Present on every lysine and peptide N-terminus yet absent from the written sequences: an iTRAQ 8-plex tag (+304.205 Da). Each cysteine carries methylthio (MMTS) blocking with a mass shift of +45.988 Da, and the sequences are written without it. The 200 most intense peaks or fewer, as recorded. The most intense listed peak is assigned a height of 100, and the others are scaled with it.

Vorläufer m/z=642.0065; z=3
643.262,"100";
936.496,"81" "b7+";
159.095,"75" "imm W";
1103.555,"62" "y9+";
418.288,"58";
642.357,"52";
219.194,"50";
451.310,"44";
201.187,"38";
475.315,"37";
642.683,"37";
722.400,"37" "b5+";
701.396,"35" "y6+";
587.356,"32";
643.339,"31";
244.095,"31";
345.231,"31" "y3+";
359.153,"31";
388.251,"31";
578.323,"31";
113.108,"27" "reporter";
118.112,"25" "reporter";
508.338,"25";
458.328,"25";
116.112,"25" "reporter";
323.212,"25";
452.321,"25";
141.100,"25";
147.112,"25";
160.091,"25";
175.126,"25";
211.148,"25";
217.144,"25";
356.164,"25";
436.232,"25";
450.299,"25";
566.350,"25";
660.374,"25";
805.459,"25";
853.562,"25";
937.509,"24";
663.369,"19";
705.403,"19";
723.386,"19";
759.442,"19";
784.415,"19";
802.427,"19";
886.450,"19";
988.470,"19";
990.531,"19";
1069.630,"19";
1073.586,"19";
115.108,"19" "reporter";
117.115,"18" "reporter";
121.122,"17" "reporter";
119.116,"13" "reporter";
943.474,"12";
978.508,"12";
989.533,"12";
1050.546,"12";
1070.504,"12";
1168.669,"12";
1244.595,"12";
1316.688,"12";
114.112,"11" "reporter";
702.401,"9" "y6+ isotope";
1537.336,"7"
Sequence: TTAGSVDWTDQLGLR (90%)
Formula: C76[13C]7H134N23[15N]O28 | Theoretical neutral mass: 1923.0005 Da | Share of listed intensity explained: 26% | Bond coverage: 5 of 14 | Source protein: 182 kDa tankyrase-1-binding protein (TNKS1BP1, Q9C0C2)

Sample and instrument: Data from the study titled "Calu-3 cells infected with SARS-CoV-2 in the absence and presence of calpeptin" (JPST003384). Organism(s): Homo sapiens. The sample: strain: Calu-3; material: cells. Proteolysis was carried out with trypsin. The mass spectrometer used for acquisition was TripleTOF 5600.